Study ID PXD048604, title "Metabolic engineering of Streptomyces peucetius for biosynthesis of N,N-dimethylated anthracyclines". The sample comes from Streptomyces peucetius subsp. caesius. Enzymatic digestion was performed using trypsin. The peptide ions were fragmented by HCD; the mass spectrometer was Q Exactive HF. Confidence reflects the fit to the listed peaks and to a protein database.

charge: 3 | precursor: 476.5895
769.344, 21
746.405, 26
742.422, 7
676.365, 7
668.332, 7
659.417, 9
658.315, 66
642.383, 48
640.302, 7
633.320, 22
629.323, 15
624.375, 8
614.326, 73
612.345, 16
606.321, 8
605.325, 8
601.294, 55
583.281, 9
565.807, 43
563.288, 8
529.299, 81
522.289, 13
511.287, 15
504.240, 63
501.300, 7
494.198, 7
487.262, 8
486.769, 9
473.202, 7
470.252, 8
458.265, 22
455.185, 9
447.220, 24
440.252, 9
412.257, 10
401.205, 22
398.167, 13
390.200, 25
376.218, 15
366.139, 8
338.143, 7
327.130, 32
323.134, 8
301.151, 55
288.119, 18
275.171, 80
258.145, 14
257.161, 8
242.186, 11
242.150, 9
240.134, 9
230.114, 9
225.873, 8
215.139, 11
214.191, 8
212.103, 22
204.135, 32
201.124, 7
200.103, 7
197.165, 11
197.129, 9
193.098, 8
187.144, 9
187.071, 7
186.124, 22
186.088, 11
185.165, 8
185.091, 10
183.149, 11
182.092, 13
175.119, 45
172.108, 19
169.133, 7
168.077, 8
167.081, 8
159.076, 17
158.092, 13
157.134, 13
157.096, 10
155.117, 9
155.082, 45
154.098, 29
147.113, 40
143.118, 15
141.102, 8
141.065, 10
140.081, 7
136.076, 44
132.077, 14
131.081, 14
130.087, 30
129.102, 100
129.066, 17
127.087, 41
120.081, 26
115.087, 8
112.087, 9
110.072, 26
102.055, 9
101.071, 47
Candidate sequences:
- KLTDALQGPGGN(deam)AGK (prob. 99%)
Intensity explained: 50% | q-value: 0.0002 | Protein: Translation initiation factor IF-2 (infB, A0ABY6IDD9) | Location: 45-59 | Species: Streptomyces peucetius | Residues the ladder does not order: K1-L2, T3-D4
Assigned peaks:
101.071 imm(Q)
129.102 y1-H2O
130.087 y1-NH3
147.113 y1
186.124 y2-H2O
204.135 y2
212.103 int(GPG)
214.191 a2
242.186 b2
257.161 y3-H2O
258.145 y3-NH3
275.171 y3
288.119 int(TDA)
301.151 y7^2
327.130 int(PGGN(deam))
390.200 y4
398.167 int(PGGN(deam)A)
401.205 int(LTDA)
440.252 b4-H2O
447.220 y5
458.265 b4
501.300 a5
504.240 y6
511.287 b5-H2O
529.299 b5
601.294 y7
624.375 b6-H2O
642.383 b6
658.315 y8
769.344 y9-NH3